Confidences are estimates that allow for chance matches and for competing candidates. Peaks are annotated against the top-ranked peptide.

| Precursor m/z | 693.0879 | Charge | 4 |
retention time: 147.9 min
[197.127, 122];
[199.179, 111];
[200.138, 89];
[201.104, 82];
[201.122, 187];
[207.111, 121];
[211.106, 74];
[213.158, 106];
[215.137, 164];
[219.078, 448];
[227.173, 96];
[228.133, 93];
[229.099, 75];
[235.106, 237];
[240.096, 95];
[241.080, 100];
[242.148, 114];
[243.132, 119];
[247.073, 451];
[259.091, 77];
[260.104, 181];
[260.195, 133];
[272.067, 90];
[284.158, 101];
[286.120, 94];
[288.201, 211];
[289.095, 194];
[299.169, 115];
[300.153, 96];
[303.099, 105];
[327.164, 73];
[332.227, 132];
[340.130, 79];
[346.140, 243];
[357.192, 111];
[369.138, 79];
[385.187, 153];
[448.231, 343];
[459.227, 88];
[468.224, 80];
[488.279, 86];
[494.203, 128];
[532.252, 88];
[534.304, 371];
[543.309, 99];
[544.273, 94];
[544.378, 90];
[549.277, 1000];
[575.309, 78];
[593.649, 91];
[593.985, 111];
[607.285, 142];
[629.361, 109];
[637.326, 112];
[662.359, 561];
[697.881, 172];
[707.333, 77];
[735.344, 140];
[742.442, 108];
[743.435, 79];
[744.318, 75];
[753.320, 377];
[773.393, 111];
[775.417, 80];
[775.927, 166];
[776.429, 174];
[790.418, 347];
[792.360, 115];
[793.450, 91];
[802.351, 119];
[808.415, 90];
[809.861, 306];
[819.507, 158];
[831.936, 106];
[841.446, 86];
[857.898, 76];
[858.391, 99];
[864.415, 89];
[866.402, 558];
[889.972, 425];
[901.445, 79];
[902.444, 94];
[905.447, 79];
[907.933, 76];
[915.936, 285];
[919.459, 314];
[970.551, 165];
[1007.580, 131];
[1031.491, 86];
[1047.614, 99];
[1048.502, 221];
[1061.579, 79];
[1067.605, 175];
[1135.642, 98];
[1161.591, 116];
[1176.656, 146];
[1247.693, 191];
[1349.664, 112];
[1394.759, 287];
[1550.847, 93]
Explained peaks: 288.201: y2; 448.231: y3; 549.277: y4; 662.359: y5; 790.418: y6; 919.459: y7; 1048.502: y8; 1161.591: y9; 1349.664: y11; 235.106: b2; 494.203: b4; 607.285: b5; 735.344: b6; 792.360: b7; 905.447: b8; 532.252: y4-NH3; 773.393: y6-NH3; 901.445: y7-H2O; 207.111: a2; 299.169: LQG internal
Peptide call: YAMQLQGLQC[Carbamidomethyl]QVTSLEEQLTC[Carbamidomethyl]LR
Assignment confidence: 99%
Mods: carbamidomethylation on C10 and carbamidomethylation on C21; Theoretical neutral mass: 2768.3296 Da; Precursor mass error: -2.5 ppm; Intensity explained: 29%; Bonds covered: 15 of 22; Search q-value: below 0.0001; Species: Sparus aurata; Precursor neutral mass: 2768.322 Da; Residues the ladder does not order: Y1-A2, M3-Q4, Q9-V12, T13-S14, L22-R23

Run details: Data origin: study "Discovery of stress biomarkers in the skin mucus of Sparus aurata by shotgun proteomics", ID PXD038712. The material is from Sparus aurata. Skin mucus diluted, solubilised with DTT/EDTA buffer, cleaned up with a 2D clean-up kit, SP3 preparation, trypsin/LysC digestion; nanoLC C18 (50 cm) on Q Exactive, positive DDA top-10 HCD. Conditions of this sample: material: skin mucus; treatment: hypoxia. Proteins were digested with trypsin. The instrument in this experiment was Q Exactive.